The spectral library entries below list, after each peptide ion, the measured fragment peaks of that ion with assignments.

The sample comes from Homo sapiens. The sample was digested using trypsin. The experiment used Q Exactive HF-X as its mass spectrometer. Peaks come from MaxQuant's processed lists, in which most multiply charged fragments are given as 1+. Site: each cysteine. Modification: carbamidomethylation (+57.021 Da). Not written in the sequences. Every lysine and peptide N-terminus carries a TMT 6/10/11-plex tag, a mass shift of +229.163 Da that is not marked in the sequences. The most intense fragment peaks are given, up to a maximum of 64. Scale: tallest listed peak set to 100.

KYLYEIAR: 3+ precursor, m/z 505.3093
230.170: 100 [cleaved tag]
1357.788: 90
376.275: 79
487.307: 77
1155.679: 59 [b5+]
175.119: 42 [y1+]
863.576: 27 [b3+]
110.071: 24
136.076: 21 [immonium Y]
1026.637: 19 [b4+]
120.081: 19
1127.684: 18 [a5+]
1272.860: 16
178.053: 15
158.092: 13 [y1-NH3+]
750.490: 11 [b2+]
361.751: 11
1355.865: 11
1203.677: 10
280.220: 10
359.238: 9 [y3+]
1514.988: 9
835.581: 9 [a3+]
1268.766: 9 [b6+]
651.345: 8 [y5+]
248.180: 8
262.036: 8
160.043: 8
260.041: 7
685.404: 7
115.086: 7
927.491: 7 [y7+]
386.260: 7
349.193: 7
112.087: 7 [immonium R-NH3]
998.642: 7 [a4+]
102.055: 6 [immonium E]
331.184: 6
175.156: 6
587.426: 6 [b1+]
1240.770: 6 [a6+]
176.020: 6
210.025: 6
173.149: 5
1284.750: 5
229.129: 5 [y2-NH3+]
1244.864: 5
1205.669: 5
159.092: 5
358.228: 5
489.360: 5
382.272: 5
1197.660: 5
1201.663: 5
628.382: 4
116.070: 4
764.427: 4 [y6+]
203.019: 4
293.112: 4
401.270: 4
579.367: 4
1358.866: 4
330.270: 4
473.327: 4
Probability: 0.99

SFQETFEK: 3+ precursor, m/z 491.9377
230.170: 100 [cleaved tag]
420.281: 81
377.238: 67
376.275: 55 [y1+]
120.081: 52 [immonium F]
505.318: 47 [y2+]
213.120: 30
110.071: 29
592.329: 27 [b3+]
349.243: 24
464.269: 21 [b2+]
652.387: 20 [y3+]
721.372: 18 [b4+]
481.298: 15
329.240: 13
345.216: 13
394.265: 12
317.202: 12 [b1+]
344.213: 11
464.293: 10
102.055: 10 [immonium E]
487.308: 9 [y2-H2O+]
136.076: 8
404.286: 8
221.128: 7
248.180: 7
175.119: 7
101.071: 7 [immonium Q]
804.410: 6 [b5-H2O+]
693.378: 6 [a4+]
173.149: 5
249.123: 5
436.276: 5 [a2+]
447.314: 5
753.432: 5 [y4+]
706.398: 5
515.309: 5
213.087: 5
176.160: 5
564.335: 4 [a3+]
822.419: 4 [b5+]
241.082: 4
559.294: 4
345.199: 4
513.335: 4
230.177: 3
159.092: 3
283.140: 3
577.355: 3
193.108: 3
186.153: 3
183.113: 3
444.267: 3
188.160: 3
229.167: 3
218.642: 3
510.807: 3
212.103: 3
558.345: 2
244.157: 2 [y2-H2O++]
581.845: 2
158.092: 2
167.081: 2
184.097: 2
Probability: 0.99

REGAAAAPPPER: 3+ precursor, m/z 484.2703
856.484: 100 [b7+]
595.320: 72 [y5+]
1451.800: 71
785.447: 54 [b6+]
498.267: 51 [y4+]
175.119: 49 [y1+]
757.452: 46 [a6+]
828.489: 45 [a7+]
686.415: 26 [a5+]
1294.676: 17
360.187: 17
110.071: 16
401.214: 16 [y3+]
367.229: 14
697.383: 14 [b5-NH3+]
230.170: 13 [cleaved tag]
953.536: 12 [b8+]
1070.107: 12
768.421: 12 [b6-NH3+]
615.379: 12 [a4+]
214.439: 11
626.346: 11 [b4-NH3+]
249.637: 10 [y4++]
737.386: 10
714.410: 9 [b5+]
290.158: 8
481.240: 8 [y4-NH3+]
666.356: 8 [y6+]
358.209: 7
325.677: 7
158.093: 7 [y1-NH3+]
384.188: 6 [y3-NH3+]
643.373: 6 [b4+]
438.235: 6
133.061: 5
719.368: 5
195.113: 5 [PP internal]
813.466: 5
555.310: 5 [b3-NH3+]
572.335: 5 [b3+]
341.182: 5
369.193: 5
112.087: 5 [immonium R-NH3]
452.741: 4
452.788: 4
324.155: 4 [PPE internal]
452.287: 4
244.163: 4
812.461: 4
102.055: 4 [immonium E]
579.306: 3
578.293: 3 [y5-NH3+]
115.087: 3
141.102: 3
480.259: 3 [y4-H2O+]
377.738: 3
227.103: 3 [PE internal]
285.148: 3
342.166: 3
376.276: 2
936.491: 2 [y10+]
136.076: 2
1277.693: 2
1387.736: 2
Probability: 0.99

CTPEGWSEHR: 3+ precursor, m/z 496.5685
836.476: 100
175.119: 91 [y1+]
230.170: 81 [cleaved tag]
835.296: 64
838.304: 63
491.249: 59 [b2+]
834.297: 47
488.312: 39
159.092: 39 [immonium W]
465.267: 39
158.092: 36 [y1-NH3+]
528.253: 35 [y4+]
374.213: 32
343.254: 32
835.472: 30
602.398: 30
110.071: 30 [immonium H]
112.087: 28 [immonium R-NH3]
834.471: 27
503.284: 27
312.178: 26 [y2+]
390.201: 25 [b1+]
487.799: 25
993.541: 23
837.305: 21
315.259: 20
331.218: 18
373.712: 17
771.353: 17 [y6+]
465.315: 16
1423.862: 16
210.025: 16
474.791: 14
115.087: 14
774.365: 13 [b5+]
212.021: 13
463.254: 13 [a2+]
975.397: 13
650.176: 13
116.071: 12
731.460: 12
817.266: 12
213.664: 11
487.308: 11
763.259: 11
601.395: 10
763.437: 10
101.071: 10
562.321: 10
376.276: 10
431.290: 10
717.343: 9 [b4+]
245.125: 8
132.081: 8
232.131: 7
173.150: 7
633.150: 7
833.297: 7
574.403: 7
227.103: 7
447.222: 7
176.160: 7
188.160: 6
730.458: 6
Probability: 0.99